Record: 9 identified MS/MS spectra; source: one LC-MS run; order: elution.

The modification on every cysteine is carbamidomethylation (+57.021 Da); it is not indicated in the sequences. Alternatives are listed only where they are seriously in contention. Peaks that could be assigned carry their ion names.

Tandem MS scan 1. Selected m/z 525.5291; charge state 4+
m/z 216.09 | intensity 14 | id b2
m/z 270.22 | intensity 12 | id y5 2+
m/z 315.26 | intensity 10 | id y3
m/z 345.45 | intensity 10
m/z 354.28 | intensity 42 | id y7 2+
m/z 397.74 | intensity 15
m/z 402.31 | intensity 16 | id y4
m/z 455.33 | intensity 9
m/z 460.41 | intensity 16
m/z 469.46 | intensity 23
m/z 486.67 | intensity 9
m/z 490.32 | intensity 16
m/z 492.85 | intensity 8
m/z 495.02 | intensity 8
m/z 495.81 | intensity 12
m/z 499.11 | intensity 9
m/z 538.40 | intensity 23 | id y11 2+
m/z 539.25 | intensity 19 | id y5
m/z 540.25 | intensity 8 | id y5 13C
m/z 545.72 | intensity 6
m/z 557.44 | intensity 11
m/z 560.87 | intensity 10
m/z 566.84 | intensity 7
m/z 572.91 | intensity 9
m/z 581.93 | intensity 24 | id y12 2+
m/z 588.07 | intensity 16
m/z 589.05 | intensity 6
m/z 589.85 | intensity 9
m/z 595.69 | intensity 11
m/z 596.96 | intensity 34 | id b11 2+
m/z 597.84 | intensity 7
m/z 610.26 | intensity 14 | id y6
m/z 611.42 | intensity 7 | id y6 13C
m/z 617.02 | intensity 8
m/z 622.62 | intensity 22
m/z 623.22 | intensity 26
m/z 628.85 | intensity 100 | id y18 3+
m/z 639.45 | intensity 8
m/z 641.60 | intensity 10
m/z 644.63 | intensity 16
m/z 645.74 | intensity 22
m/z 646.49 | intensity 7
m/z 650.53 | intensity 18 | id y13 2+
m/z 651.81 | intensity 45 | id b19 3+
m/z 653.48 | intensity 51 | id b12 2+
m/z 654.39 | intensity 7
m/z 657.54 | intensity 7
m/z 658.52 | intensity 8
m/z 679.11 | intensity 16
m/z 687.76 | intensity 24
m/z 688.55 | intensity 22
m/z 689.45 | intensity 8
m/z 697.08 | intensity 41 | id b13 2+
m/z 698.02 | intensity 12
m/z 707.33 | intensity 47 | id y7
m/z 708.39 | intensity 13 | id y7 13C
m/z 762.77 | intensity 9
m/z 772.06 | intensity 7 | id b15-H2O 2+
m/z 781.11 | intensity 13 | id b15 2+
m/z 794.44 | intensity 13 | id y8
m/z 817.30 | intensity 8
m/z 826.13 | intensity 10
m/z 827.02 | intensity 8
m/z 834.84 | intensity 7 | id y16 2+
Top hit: SKSQQQLHSPALSPAHSPAK
ID confidence: confident, 99%
Explained intensity: 54%

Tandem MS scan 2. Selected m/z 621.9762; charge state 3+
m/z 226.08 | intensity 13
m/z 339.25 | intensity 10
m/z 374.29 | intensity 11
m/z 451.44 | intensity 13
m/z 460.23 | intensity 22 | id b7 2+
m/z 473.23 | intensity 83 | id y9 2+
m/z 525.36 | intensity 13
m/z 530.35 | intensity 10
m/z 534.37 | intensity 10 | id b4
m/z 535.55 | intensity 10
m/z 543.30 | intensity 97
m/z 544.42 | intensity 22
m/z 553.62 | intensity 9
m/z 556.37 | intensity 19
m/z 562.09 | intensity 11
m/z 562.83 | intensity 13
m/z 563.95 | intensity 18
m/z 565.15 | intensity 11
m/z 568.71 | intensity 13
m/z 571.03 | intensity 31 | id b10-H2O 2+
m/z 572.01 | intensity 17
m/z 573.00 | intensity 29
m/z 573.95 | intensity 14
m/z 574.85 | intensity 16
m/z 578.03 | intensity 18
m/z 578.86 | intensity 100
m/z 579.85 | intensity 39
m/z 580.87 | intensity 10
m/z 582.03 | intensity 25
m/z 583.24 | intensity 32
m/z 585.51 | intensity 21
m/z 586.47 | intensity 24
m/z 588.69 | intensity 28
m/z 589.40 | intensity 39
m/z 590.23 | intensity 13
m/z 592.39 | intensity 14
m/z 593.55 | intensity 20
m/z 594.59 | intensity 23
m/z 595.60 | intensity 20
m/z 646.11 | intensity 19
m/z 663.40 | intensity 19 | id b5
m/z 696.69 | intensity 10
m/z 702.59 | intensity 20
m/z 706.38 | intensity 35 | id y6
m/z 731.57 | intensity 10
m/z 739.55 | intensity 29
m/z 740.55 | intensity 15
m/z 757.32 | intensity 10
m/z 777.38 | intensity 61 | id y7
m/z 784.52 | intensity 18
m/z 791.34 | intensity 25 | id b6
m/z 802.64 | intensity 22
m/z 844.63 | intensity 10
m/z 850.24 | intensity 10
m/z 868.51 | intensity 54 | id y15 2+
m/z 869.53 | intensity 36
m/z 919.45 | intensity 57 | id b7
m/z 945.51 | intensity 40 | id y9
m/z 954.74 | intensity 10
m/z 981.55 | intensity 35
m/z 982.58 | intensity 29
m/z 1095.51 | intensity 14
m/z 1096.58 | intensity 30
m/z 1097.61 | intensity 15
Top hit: KIEYEQQPAAVPSM(ox)EK
ID confidence: fairly confident, 90%
Explained intensity: 28%

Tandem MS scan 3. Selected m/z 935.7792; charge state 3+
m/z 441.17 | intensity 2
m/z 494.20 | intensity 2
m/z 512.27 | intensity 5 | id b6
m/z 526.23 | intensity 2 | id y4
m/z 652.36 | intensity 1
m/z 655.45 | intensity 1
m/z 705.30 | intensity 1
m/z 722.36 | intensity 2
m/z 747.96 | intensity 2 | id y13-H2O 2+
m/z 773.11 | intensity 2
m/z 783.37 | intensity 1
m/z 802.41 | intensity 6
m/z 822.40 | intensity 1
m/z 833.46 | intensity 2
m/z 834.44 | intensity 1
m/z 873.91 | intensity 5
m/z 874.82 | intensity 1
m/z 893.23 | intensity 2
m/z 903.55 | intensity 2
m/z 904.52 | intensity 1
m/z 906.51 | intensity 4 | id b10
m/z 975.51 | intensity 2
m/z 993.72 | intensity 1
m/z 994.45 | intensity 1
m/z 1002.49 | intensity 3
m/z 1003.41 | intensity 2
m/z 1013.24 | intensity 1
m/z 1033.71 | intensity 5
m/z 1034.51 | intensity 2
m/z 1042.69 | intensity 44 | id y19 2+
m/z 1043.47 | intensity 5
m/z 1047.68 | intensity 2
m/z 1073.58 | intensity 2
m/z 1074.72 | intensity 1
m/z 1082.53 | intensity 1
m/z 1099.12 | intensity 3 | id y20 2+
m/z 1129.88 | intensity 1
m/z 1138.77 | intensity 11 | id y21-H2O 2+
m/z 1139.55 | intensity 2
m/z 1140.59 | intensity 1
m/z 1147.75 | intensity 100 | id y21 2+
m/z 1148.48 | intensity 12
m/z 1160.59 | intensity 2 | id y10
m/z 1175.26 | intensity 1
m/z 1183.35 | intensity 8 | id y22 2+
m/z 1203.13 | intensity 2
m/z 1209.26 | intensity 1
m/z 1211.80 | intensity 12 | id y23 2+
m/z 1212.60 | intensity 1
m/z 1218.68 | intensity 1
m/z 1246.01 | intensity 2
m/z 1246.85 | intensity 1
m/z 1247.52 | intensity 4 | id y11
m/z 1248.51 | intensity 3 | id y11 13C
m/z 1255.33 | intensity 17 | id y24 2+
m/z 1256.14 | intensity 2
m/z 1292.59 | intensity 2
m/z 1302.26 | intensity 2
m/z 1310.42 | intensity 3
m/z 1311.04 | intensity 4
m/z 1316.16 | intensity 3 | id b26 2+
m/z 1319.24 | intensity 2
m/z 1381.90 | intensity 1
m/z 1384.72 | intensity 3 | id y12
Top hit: APQSGAPLPSSGNEQHSSASIFEHVDR
ID confidence: confident, 99%
Explained intensity: 69%

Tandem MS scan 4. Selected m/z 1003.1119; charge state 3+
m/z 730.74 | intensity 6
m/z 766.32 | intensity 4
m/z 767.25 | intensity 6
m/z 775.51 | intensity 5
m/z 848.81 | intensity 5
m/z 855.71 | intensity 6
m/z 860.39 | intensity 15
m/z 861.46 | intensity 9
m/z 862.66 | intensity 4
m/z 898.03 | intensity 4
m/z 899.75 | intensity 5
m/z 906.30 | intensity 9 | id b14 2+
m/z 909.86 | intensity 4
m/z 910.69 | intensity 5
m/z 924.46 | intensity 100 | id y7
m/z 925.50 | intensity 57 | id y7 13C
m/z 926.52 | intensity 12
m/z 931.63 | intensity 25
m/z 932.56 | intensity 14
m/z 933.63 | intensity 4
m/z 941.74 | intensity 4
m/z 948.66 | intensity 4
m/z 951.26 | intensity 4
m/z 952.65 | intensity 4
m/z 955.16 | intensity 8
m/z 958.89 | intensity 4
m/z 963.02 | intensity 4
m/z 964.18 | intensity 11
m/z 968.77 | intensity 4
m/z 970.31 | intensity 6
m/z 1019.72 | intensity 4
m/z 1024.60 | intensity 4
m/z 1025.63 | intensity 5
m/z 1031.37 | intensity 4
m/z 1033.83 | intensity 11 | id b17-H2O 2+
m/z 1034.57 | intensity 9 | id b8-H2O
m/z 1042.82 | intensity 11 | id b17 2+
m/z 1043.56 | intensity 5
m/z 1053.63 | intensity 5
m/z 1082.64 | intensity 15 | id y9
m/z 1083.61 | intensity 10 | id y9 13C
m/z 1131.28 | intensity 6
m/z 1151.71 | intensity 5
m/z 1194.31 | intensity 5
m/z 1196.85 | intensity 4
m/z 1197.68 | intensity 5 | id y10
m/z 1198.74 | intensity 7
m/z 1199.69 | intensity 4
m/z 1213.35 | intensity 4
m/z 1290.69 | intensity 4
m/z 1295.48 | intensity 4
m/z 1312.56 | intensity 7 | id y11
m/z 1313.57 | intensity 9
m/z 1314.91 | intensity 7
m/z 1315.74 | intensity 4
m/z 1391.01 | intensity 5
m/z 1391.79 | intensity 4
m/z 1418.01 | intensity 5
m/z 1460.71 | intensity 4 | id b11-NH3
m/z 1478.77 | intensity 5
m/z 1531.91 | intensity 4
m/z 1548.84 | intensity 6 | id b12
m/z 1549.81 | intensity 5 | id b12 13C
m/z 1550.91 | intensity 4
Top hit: YLENQTFRFDYAFDDSAPNEM(ox)VYR
ID confidence: fairly confident, 90%
Explained intensity: 45%

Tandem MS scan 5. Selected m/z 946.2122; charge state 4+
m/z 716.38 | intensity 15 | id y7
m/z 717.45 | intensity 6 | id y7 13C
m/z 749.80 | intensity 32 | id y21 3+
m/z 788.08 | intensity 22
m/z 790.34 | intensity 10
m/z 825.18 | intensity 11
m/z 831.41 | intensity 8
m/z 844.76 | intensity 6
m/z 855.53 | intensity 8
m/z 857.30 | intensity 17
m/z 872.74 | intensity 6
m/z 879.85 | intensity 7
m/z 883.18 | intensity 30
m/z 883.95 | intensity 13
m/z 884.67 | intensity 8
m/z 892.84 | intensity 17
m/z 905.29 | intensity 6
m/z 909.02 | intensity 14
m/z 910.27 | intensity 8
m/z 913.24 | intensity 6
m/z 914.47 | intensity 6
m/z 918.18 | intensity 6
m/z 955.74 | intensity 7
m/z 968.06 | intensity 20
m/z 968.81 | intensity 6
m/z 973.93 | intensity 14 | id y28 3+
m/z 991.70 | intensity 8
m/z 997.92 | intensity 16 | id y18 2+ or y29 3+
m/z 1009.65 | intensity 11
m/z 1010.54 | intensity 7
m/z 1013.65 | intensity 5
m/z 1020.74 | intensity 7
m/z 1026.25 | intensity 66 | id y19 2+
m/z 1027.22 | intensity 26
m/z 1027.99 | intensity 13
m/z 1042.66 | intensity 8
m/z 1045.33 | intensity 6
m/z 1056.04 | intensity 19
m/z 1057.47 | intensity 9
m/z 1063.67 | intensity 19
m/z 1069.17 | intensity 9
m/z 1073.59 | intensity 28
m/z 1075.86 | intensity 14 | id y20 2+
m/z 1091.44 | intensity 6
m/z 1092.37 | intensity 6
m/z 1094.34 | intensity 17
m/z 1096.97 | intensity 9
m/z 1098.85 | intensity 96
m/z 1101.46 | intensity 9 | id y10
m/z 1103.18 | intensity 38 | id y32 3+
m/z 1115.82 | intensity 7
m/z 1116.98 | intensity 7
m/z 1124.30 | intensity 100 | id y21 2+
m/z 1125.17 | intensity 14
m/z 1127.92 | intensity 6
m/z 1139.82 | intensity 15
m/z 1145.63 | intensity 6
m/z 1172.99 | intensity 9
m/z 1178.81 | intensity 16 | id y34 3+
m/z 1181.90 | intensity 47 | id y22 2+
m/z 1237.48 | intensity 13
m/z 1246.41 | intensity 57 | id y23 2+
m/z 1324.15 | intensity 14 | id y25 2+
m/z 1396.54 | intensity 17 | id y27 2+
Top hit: TFVQTQSAQGSGVEDPVGEVSVHVELFTHPGTGEQK
ID confidence: fairly confident, 90%
Explained intensity: 42%

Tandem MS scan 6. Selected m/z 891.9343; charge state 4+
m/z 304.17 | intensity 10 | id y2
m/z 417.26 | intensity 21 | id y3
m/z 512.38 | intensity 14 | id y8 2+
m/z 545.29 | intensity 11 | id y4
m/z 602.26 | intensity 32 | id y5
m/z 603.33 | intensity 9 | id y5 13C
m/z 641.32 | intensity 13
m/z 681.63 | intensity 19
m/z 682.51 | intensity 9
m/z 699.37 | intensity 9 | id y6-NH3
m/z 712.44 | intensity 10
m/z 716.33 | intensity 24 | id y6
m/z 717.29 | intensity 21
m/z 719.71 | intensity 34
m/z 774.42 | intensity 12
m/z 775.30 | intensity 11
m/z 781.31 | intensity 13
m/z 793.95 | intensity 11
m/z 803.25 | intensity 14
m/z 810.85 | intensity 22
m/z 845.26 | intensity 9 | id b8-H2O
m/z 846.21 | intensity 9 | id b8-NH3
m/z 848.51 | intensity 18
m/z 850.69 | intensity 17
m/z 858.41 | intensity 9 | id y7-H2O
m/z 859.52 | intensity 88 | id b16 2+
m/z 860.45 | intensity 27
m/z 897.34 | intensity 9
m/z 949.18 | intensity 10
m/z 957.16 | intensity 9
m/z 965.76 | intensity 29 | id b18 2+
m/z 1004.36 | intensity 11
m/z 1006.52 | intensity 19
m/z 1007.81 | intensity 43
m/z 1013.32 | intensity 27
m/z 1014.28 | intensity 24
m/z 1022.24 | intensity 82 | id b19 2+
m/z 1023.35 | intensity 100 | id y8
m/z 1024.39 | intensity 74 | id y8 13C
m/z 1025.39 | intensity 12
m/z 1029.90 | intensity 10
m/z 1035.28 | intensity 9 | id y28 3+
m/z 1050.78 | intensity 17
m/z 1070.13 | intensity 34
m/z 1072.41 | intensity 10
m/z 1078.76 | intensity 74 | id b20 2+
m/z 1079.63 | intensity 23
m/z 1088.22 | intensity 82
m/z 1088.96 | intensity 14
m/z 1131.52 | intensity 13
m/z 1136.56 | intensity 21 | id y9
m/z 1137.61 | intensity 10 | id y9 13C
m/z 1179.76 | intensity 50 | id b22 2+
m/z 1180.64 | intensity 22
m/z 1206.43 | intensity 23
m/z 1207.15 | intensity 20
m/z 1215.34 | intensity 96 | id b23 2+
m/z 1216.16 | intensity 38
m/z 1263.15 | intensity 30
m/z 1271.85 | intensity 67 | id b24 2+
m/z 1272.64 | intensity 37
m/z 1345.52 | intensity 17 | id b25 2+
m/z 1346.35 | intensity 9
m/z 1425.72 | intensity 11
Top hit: EGFQGCLASVDLNGRLPDLISDALFCNGQIER
ID confidence: fairly confident, 90%
Explained intensity: 52%

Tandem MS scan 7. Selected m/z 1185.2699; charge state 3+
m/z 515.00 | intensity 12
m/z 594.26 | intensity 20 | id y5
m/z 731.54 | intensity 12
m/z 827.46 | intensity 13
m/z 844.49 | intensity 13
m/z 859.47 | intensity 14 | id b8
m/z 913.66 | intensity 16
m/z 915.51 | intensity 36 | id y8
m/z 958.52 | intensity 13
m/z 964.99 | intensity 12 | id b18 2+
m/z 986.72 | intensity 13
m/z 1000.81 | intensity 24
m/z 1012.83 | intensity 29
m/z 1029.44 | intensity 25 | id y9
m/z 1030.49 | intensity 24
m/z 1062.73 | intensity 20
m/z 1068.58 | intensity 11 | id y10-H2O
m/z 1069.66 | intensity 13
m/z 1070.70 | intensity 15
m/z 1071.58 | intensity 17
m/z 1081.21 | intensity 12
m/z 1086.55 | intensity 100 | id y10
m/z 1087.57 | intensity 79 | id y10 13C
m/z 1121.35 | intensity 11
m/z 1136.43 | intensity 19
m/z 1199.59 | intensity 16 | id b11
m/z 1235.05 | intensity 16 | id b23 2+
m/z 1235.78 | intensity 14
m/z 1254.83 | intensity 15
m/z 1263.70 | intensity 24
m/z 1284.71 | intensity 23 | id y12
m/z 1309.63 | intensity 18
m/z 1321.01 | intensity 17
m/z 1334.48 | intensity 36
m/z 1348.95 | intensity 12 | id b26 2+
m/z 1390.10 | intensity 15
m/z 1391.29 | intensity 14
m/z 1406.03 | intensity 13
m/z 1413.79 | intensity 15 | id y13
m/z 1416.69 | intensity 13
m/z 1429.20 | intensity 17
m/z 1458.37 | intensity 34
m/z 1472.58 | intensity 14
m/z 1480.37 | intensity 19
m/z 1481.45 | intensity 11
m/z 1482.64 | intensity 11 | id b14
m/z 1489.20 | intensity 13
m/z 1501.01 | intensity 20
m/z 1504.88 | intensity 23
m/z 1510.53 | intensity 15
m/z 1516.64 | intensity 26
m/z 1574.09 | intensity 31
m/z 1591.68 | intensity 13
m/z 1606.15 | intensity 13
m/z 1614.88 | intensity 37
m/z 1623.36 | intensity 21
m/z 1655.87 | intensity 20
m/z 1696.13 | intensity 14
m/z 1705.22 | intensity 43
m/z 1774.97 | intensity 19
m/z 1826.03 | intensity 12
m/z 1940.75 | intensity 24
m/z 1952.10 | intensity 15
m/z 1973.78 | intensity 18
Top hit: SLDDIDLSALRDPAGIFELVEVVGNGTYGQVYK
ID confidence: fairly confident, 90%
Explained intensity: 30%

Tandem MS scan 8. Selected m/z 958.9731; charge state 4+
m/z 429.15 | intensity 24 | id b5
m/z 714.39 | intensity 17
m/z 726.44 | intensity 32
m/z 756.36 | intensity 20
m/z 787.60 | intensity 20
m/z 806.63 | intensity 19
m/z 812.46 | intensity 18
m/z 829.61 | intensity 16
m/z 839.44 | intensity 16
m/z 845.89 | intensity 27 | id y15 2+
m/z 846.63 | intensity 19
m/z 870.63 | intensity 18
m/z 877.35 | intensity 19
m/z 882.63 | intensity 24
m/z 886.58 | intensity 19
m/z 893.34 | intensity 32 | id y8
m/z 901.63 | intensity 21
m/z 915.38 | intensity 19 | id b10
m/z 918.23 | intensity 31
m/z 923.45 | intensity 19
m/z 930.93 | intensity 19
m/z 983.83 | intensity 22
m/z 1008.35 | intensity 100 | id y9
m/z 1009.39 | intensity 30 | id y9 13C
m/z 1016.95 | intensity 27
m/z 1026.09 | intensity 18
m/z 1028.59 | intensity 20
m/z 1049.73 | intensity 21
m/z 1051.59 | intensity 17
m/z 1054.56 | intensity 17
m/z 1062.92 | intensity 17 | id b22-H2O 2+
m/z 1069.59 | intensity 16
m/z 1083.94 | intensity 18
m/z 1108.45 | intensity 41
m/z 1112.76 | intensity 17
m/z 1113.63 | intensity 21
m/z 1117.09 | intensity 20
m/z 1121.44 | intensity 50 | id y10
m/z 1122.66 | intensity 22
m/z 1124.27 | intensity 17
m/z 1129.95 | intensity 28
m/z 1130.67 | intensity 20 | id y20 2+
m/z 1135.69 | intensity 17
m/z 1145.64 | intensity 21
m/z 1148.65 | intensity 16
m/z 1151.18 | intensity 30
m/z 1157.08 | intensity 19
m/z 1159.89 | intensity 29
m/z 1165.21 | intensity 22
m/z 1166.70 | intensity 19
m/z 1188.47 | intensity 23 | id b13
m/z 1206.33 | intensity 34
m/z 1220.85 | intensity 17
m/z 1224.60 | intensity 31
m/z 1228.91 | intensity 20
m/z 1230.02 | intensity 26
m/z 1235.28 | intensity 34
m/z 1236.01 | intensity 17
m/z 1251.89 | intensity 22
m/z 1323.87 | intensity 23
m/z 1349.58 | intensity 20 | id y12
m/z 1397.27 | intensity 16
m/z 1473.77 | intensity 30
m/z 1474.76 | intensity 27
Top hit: GTGNVPASACSSVAQDADNVLQPIMDLLDSNLTLFAK
ID confidence: fairly confident, 90%
Explained intensity: 24%

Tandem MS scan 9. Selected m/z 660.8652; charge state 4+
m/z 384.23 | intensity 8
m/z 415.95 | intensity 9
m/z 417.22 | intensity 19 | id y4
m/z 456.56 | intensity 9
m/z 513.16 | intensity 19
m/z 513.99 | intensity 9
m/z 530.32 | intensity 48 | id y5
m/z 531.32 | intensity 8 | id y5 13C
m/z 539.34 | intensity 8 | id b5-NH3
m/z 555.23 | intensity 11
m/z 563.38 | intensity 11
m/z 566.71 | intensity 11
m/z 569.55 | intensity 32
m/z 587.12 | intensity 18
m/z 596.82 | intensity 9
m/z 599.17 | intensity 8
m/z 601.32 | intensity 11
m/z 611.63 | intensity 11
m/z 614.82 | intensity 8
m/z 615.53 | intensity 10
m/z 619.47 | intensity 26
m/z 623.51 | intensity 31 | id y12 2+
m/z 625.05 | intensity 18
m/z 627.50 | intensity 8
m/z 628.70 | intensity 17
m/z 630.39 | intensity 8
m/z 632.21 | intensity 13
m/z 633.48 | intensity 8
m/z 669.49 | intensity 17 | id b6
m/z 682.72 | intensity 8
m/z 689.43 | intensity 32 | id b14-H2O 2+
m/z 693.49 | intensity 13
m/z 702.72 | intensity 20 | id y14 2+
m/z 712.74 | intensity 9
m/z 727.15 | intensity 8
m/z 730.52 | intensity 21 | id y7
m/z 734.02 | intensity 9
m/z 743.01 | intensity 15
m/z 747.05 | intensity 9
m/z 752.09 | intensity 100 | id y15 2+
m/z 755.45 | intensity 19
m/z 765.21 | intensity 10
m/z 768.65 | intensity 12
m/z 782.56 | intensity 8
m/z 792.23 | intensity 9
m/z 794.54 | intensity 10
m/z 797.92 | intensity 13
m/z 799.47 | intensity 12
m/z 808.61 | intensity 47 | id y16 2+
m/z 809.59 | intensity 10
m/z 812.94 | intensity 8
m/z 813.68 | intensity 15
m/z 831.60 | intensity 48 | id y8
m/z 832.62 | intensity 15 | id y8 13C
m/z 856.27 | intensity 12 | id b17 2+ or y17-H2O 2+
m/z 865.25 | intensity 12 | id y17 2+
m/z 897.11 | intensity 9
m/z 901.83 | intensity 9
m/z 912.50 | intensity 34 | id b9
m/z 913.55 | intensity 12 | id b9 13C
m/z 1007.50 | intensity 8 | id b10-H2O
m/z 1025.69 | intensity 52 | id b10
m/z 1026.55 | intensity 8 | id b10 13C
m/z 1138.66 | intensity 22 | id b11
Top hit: AEIQNLGGELIVSALDSVTSLIQAAK
ID confidence: fairly confident, 90%
Explained intensity: 53%

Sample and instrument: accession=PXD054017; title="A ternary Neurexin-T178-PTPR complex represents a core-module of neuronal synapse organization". Species listed for the study: Mus musculus and Rattus norvegicus. Conditions of this sample: material: brain membrane fraction; treatment: affinity purification with anti-NRX1A; method: Orbitrap Elite, CID top10. Digestion was done with trypsin. MS2 fragmentation method: CID. Fragment masses are of low resolution, good to about 0.5 m/z.